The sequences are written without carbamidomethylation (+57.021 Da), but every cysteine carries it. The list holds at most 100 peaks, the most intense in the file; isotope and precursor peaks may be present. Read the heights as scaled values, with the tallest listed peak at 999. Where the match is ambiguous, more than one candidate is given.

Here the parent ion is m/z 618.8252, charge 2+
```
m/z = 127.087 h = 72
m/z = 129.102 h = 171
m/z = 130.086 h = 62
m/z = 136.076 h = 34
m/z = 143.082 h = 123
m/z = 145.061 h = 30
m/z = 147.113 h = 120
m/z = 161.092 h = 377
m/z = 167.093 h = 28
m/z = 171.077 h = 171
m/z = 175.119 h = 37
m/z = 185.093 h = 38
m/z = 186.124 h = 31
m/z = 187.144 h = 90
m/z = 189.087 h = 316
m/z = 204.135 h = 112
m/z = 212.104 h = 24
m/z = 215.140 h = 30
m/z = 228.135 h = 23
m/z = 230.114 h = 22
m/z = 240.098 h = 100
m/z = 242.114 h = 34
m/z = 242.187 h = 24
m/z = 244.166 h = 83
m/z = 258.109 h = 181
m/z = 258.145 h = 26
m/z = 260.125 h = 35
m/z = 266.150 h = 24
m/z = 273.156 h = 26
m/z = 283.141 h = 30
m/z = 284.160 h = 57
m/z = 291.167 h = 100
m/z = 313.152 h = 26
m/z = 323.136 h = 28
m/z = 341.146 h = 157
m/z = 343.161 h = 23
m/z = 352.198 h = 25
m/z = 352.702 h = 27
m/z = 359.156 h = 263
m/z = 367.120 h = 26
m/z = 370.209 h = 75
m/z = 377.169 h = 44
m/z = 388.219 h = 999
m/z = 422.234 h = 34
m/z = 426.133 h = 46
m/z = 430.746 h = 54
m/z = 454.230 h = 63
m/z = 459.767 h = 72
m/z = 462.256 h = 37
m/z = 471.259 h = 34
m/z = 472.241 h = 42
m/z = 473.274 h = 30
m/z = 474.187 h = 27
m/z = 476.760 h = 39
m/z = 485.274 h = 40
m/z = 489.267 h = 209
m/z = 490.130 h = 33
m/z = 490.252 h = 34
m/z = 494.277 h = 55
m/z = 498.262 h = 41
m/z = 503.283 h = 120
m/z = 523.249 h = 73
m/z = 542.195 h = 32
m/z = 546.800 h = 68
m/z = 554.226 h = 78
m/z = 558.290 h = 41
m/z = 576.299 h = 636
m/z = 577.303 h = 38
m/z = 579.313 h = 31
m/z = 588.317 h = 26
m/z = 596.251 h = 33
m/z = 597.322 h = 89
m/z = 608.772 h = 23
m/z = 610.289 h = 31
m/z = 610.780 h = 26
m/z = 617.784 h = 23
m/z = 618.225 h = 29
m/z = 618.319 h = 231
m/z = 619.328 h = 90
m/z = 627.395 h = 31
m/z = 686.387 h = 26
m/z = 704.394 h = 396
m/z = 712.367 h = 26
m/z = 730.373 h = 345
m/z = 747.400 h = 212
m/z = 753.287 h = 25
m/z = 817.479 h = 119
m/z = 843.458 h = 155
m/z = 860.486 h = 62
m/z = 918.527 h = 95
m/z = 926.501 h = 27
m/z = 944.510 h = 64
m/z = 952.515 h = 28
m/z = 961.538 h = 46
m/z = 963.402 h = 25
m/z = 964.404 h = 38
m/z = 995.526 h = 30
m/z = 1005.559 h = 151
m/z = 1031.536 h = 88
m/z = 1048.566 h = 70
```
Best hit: TSSTIK(+43.01)STPSGK - 95%; alternatively (+43.01)-TSSTIKSTPSGK - 5%
Modifications: carbamylation on K6 | Elemental formula: C50H89N15O21 | Precursor mass error: +0.1 ppm | Bond coverage: 10 of 11 | Observed mass: 1235.636 Da
Peak assignments (best match): y1-H2O = 129.10, y1-NH3 = 130.09, int. SG = 145.06, y1 = 147.11, a2 = 161.09, b2-H2O = 171.08, int. PS = 185.09, y2-H2O = 186.12, int. TI-CO = 187.14, b2 = 189.09, y2 = 204.14, int. TI = 215.14, int. PSG = 242.11, b3-H2O = 258.11, y3-H2O = 273.16, y3 = 291.17, int. TPSG = 343.16, b4-H2O = 359.16, y4-H2O = 370.21, b4 = 377.17, y4 = 388.22, y8-NH3++ = 422.23, y8++ = 430.75, a5 = 462.26, y5-H2O = 471.26, b5-H2O = 472.24, int. STIK(+43.01) = 473.27, y5 = 489.27, b5 = 490.25, y6-H2O = 558.29, y6 = 576.30, y6 isotope = 577.30, b7-H2O = 730.37, y7 = 747.40, y8-NH3 = 843.46, y8 = 860.49, y9-NH3 = 944.51, y9 = 961.54, y10-NH3 = 1031.54, y10 = 1048.57

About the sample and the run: The sample comes from Homo sapiens. Experimental condition: clinical group: histologically normal; time: adult; material: CD4+ T cells; extract: basic reversed-phase peptide fractionation; method: basic reversed-phase fractionation, LTQ Orbitrap Elite; fraction: 09. Proteolytic enzyme: trypsin. The spectra were recorded with HCD fragmentation.